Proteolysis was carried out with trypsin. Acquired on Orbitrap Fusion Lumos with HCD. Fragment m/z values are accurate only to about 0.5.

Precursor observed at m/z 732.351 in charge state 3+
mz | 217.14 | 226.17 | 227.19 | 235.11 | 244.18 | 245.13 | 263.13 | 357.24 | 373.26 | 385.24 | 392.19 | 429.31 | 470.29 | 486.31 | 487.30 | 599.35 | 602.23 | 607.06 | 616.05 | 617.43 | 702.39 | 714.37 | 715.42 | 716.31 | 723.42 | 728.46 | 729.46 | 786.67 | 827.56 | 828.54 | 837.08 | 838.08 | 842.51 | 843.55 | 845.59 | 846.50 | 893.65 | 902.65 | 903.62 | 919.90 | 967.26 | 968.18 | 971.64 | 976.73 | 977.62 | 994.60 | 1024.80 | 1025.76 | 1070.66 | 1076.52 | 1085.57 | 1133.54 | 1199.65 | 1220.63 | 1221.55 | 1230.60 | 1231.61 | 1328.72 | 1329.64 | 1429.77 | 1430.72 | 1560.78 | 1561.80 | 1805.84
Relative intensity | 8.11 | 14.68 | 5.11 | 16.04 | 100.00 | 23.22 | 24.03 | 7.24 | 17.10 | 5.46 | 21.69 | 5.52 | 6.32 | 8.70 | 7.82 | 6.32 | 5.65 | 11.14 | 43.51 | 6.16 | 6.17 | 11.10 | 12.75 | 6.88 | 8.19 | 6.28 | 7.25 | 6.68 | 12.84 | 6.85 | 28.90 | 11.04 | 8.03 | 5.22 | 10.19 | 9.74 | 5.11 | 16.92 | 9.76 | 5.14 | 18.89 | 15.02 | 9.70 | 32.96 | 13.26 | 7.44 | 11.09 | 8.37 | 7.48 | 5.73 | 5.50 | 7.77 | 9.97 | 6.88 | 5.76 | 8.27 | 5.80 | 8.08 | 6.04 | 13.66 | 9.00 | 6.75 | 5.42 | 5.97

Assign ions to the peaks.
mz,ion
244.18,y2 +PK
616.05,y5 +KED
729.46,y6 +I
842.51,y7 +I
971.64,y8 +E
486.31,y8++
1070.66,y9 +V
786.67,y13++
837.08,y14++ +T
902.65,y15++ +M
602.23,y15+++
967.26,y16++ +E
263.13,b2 +FD
392.19,b3 +E
976.73,b16++
226.17,y2-H2O
470.29,y4-H2O
599.35,y5-NH3
893.65,y15-H2O++
845.59,b14-H2O++
235.11,a2
1024.80,y17++ or b17++
843.55,y7 isotope

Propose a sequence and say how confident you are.
FDEMTEDEKVEIIKEDPK 0.99

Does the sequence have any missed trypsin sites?
2 altogether: after K9 and K14.

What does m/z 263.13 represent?
At m/z 263.13: b2, corresponding to the first 2 residues (FD), charge 1+.

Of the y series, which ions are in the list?
y2, y5, y6, y7, y8, y9, y13, y14, y15 and y16.

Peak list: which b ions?
b2, b3 and b16.